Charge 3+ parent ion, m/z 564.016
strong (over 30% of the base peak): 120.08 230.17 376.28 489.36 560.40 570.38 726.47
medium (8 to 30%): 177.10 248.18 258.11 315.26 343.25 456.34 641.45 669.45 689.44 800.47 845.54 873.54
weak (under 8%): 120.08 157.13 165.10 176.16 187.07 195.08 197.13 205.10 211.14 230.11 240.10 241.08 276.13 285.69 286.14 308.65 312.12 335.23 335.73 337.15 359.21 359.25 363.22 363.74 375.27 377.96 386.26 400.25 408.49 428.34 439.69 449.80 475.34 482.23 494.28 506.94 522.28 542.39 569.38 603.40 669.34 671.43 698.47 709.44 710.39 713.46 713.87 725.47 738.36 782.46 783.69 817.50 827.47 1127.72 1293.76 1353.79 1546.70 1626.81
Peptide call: [TMT6plex]-LLNVGFQEALK[TMT6plex] 99%
Mods: a TMT 6/10/11-plex tag on the N-terminus and a TMT 6/10/11-plex tag on K11 | Elemental formula: C73[13C]8H134N16[15N]2O20 | Monoisotopic mass: 1689.0231 Da | Bonds covered: 10 of 10 | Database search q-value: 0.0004 | From protein: Beta-1,4-galactosyltransferase 1 (B4GALT1, P15291) | Protein positions: 227-237 | Taxon: Homo sapiens | Order taken from the database: none
Identified fragments:
726.47	b5
570.38	b3
120.08	imm. F
376.28	y1
230.17	intact tag
489.36	y2
560.40	y3
669.45	b4
689.44	y4
456.34	b2
343.25	b1
873.54	b6
641.45	a4
177.10	internal GF-CO
315.26	a1
845.54	a6
258.11	internal QE
800.47	y5-NH3
542.39	a3
276.13	internal FQ
671.43	y4-H2O
817.50	y5
205.10	internal GF
400.25	y5-H2O(2+)
240.10	internal QE-H2O
709.44	b5-NH3
428.34	a2
359.25	y1-NH3
230.11	internal QE-CO

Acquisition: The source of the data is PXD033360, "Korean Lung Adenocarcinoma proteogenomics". Organism of origin: Homo sapiens. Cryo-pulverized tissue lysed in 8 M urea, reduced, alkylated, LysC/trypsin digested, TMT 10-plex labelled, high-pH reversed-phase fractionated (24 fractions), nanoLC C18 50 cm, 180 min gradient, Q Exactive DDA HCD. The sample: material: lung tissue; clinical group: never-smoker lung adenocarcinoma without EGFR or ALK alteration; extract: tryptic peptides, high-pH reversed-phase fraction, global proteome; fraction: 22. Proteins were subjected to digestion with trypsin. Spectra were acquired by HCD fragmentation; the instrument was Q Exactive.